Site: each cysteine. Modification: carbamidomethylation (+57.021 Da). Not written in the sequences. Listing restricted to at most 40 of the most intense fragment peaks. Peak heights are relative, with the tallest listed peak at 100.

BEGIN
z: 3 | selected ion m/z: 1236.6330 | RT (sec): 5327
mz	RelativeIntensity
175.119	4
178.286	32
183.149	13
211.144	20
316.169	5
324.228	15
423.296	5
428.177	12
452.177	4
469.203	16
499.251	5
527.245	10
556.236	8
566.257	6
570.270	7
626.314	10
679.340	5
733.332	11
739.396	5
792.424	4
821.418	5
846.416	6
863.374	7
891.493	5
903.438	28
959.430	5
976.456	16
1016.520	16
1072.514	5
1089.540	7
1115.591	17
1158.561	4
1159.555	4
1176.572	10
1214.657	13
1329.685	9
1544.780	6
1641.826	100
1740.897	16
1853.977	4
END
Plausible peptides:
* ALMMSTNNILSPANGEPIIVPSQDVVLGLYYMTR	confident, 99%
Modified residues: none
Molecular formula: C164H267N41O50S3
Calculated mass: 3706.8773 Da
Mass error: -0.0 ppm
Intensity explained: 86%
Bonds covered: 18 of 33
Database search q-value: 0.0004
Taxon: Escherichia coli
Peak annotations: y1+ (175.119), int PI-CO (183.149), int PI (211.144), b3+ (316.169), int PII (324.228), int PIIV (423.296), int PSQD (428.177), int PANGE (469.203), int PSQDV (527.245), int PANGEP (566.257), y4+ (570.270), int PSQDVV (626.314), y5+ (733.332), y14++ (821.418), y6+ (846.416), b8+ (863.374), y7+ (903.438), b9-NH3+ (959.430), b9+ (976.456), y8+ (1016.520), b10-NH3+ (1072.514), b10+ (1089.540), y9+ (1115.591), b11-H2O+ (1158.561), b11-NH3+ (1159.555), b11+ (1176.572), y10+ (1214.657), y11+ (1329.685), y13+ (1544.780), y14+ (1641.826), y15+ (1740.897), y16+ (1853.977)

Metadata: The analysed material came from Escherichia coli. Sample conditions: run type: fraction series; strain: K12; material: affinity pull-down eluate from cell lysate; genotype: SPA-tagged nusG; treatment: anti-FLAG pull-down, bait NusG; extract: sulfo-SDA crosslinked tryptic peptides, peptide size exclusion fraction; fraction: SEC fraction 06. Proteins were subjected to digestion with trypsin. Analysis was carried out on Orbitrap Fusion Lumos.